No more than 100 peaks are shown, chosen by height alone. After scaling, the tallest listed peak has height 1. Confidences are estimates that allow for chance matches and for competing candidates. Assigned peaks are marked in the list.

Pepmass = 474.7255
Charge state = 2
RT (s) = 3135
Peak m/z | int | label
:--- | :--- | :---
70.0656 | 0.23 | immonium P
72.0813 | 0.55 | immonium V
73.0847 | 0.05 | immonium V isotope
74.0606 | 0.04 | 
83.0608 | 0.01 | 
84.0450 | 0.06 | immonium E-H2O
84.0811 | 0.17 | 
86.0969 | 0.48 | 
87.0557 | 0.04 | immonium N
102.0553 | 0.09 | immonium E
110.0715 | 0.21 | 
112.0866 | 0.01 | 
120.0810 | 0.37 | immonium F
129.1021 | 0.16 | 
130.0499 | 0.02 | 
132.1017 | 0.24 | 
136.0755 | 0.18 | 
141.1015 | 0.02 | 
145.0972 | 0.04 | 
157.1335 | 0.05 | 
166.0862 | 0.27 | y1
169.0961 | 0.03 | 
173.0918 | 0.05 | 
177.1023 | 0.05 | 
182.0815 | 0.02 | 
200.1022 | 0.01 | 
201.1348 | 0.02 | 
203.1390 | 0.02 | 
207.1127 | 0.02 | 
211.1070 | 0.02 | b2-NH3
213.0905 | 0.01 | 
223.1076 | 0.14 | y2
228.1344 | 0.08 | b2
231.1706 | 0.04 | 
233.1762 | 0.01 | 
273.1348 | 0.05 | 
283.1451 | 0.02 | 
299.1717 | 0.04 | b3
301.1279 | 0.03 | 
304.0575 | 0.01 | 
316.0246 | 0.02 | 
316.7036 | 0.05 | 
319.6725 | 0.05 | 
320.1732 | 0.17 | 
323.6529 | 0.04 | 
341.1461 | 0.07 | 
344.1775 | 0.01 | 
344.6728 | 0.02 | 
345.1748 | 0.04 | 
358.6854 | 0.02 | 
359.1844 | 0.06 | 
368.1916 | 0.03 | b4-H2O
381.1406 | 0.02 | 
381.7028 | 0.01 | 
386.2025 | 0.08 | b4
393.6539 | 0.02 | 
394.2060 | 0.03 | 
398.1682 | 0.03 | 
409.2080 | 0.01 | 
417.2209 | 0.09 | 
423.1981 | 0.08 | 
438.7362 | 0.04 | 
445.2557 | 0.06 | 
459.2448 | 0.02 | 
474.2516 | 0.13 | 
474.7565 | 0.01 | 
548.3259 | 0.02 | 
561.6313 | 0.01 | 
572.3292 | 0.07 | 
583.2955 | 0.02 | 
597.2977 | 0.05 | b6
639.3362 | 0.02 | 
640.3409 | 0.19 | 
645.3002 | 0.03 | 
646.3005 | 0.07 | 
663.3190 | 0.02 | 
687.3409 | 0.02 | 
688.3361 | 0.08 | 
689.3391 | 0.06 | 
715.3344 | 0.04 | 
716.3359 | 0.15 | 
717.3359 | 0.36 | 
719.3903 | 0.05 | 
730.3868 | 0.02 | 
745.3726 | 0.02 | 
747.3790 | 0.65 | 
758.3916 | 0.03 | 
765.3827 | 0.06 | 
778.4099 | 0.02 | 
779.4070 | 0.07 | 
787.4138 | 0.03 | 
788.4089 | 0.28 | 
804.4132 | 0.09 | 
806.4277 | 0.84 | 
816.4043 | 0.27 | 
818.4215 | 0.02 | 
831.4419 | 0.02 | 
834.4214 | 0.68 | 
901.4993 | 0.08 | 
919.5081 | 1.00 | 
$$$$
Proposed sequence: VQASPNEGF [98%]
Modifications: none; Formula: C41H61N11O15; Monoisotopic mass: 947.4349 Da; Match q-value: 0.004; Protein: Hyaluronidase-2 (HYAL2, Q12891); Organism: Homo sapiens; Precursor neutral mass: 947.436 Da; Residues the ladder does not order: V1-Q2, P5-N6

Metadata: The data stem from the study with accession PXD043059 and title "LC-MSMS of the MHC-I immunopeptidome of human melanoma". The sample comes from Homo sapiens. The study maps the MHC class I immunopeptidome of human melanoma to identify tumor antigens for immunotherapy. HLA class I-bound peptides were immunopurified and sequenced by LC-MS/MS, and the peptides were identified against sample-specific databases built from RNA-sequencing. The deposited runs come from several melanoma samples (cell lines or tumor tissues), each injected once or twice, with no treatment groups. Conditions of this sample: extract: MHC class I immunoprecipitated peptides. No digest: the peptides were measured without adding a protease. Recorded on orbitrap.